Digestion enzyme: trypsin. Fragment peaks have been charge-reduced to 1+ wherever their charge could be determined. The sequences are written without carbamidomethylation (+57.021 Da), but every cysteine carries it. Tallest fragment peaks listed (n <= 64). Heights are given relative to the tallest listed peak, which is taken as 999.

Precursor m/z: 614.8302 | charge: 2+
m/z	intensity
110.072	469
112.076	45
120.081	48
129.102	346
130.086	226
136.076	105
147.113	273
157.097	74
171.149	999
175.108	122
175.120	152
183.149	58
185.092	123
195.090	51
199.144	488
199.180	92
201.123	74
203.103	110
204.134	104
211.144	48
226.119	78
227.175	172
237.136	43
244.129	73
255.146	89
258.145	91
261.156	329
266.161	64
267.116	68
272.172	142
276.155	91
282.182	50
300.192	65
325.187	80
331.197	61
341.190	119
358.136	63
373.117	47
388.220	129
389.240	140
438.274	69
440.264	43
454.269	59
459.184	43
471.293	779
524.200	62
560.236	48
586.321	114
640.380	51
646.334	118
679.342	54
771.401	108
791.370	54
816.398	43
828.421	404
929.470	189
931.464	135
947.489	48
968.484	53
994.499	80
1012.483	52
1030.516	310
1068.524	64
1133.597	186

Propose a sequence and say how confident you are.
VVTTGGQDPINK
How sure: 0.99

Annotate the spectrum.
* 129.10 = y1-H2O
* 130.09 = y1-NH3
* 147.11 = y1
* 171.15 = a2
* 175.11 = int. TT-CO
* 183.15 = int. PI-CO
* 185.09 = int. TT-H2O
* 199.14 = b2
* 201.12 = int. VT
* 203.10 = int. TT
* 211.14 = int. PI
* 244.13 = y2-NH3
* 261.16 = y2
* 282.18 = b3-H2O
* 300.19 = b3
* 325.19 = int. PIN
* 358.14 = int. GGQD
* 454.27 = y4-NH3
* 471.29 = y4
* 586.32 = y5
* 771.40 = y7
* 828.42 = y8
* 929.47 = y9
* 1030.52 = y10

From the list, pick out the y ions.
y1, y2, y4, y5, y7, y8, y9 and y10.